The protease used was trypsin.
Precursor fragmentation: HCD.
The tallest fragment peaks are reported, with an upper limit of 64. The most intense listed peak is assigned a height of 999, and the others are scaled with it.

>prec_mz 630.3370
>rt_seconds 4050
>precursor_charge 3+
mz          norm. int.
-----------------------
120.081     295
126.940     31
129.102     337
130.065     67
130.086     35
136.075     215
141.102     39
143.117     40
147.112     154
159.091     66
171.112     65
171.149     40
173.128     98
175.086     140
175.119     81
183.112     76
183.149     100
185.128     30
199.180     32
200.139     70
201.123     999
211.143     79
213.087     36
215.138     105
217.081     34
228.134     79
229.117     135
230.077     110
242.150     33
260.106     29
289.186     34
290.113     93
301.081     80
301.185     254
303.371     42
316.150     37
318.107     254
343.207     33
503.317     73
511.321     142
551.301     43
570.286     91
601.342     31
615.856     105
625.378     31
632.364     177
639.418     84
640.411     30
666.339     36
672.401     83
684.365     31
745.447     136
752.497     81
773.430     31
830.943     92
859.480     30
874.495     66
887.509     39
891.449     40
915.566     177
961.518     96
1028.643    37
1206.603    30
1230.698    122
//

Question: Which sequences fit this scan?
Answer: DNLNLISSASEIETLAAK [confident, 99%]

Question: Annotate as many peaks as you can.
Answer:
- y(1)-H2O+, 129.102
- y(1)-NH3+, 130.086
- y(1)+, 147.112
- y(2)-H2O+, 200.139
- y(2)-NH3+, 201.123
- b(2)+, 230.077
- y(3)+, 289.186
- y(5)+, 503.317
- b(5)+, 570.286
- y(6)+, 632.364
- b(6)-NH3+, 666.339
- y(7)+, 745.447
- y(8)+, 874.495
- y(9)+, 961.518
- y(12)+, 1206.603

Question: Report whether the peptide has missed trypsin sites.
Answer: It has none.

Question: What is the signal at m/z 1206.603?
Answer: The signal at m/z 1206.603 corresponds to y(12)+, namely the last 12 residues (SSASEIETLAAK), charge 1+.